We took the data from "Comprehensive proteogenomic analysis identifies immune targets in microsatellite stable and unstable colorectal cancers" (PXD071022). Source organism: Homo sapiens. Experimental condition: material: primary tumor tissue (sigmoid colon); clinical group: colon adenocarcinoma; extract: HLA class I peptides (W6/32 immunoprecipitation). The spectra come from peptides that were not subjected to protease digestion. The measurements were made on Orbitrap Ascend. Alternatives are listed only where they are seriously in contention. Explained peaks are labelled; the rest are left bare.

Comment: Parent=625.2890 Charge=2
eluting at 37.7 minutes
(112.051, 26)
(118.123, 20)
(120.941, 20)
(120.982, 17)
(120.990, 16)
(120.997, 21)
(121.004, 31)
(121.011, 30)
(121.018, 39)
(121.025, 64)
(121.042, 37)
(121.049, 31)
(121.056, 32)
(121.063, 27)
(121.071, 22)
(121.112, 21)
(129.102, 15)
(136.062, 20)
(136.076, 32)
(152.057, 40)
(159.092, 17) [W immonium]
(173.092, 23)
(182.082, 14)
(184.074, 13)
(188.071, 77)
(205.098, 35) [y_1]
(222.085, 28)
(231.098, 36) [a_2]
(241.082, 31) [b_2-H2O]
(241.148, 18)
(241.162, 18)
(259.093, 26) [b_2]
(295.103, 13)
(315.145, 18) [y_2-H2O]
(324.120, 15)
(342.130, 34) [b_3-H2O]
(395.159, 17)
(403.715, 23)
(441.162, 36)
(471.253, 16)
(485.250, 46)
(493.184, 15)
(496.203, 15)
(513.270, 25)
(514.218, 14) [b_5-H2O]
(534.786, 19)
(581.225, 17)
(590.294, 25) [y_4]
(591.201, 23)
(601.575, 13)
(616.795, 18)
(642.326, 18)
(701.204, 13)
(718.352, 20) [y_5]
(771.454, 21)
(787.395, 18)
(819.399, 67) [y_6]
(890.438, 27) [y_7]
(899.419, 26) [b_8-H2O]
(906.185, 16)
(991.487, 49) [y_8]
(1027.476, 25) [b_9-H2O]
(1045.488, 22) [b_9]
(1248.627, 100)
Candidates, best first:
1. EETATQKEQW (confidence 99%)
Modified residues: none
Monoisotopic mass: 1248.5622 Da
Explained intensity: 27%
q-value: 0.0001
Taxon: Homo sapiens
Precursor neutral mass: 1248.563 Da
Order taken from the database: K7-Q9